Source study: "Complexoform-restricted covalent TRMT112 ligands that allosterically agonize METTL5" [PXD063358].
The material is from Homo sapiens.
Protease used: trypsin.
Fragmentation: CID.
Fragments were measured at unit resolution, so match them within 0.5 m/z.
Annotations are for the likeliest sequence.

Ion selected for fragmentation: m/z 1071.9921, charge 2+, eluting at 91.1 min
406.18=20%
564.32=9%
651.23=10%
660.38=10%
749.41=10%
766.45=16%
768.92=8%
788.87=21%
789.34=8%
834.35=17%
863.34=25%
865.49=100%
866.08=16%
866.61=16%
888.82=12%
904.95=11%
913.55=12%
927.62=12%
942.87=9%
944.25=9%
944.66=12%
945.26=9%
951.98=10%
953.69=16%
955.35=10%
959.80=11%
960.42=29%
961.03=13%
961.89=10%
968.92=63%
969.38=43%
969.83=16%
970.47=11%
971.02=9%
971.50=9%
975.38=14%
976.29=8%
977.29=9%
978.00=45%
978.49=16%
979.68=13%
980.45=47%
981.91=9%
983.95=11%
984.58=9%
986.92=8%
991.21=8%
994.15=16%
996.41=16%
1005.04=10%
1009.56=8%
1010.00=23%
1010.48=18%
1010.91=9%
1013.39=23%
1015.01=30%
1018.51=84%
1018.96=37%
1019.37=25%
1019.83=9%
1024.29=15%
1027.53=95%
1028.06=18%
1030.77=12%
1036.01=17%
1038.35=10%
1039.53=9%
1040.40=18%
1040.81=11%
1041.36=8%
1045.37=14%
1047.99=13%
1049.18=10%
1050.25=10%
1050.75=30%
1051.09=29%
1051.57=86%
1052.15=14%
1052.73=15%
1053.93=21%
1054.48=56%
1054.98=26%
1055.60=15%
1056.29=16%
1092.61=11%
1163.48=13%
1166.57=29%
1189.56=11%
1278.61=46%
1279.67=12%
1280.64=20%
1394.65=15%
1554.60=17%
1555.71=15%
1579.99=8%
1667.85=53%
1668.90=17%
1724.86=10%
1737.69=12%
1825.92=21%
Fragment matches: [(749.41, "y7"), (863.34, "y8 +N"), (977.29, "y9 +N"), (1092.61, "y10 +D"), (1163.48, "y11 +A"), (1278.61, "y12 +D"), (1737.69, "y17"), (406.18, "b1 +(+304.21)-T"), (564.32, "b3 +SA"), (651.23, "b4 +S"), (766.45, "b5 +D"), (865.49, "b6 +V"), (980.45, "b7 +D"), (1051.57, "b8 +A"), (1166.57, "b9 +D"), (1280.64, "b10 +N"), (1394.65, "b11 +N"), (1554.60, "b12 +C(+57.02)"), (1667.85, "b13 +L"), (1724.86, "b14 +G"), (1825.92, "b15 +T"), (960.42, "y9-NH3"), (1279.67, "y12 isotope"), (1555.71, "b12 isotope"), (1668.90, "b13 isotope")]
Likeliest peptide: (+304.21)-TSASDVDADNNC(+57.02)LGTEVA, high
Molecular formula: C79[13C]7H140N22[15N]2O37S
Calculated monoisotopic mass: 2141.9707 Da
Error: -0.5 ppm
Cleavages seen: 14 of 17
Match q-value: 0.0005
From protein: Semaphorin-4A (SEMA4A, Q9H3S1)
Residues: 744-761
Taxon: Homo sapiens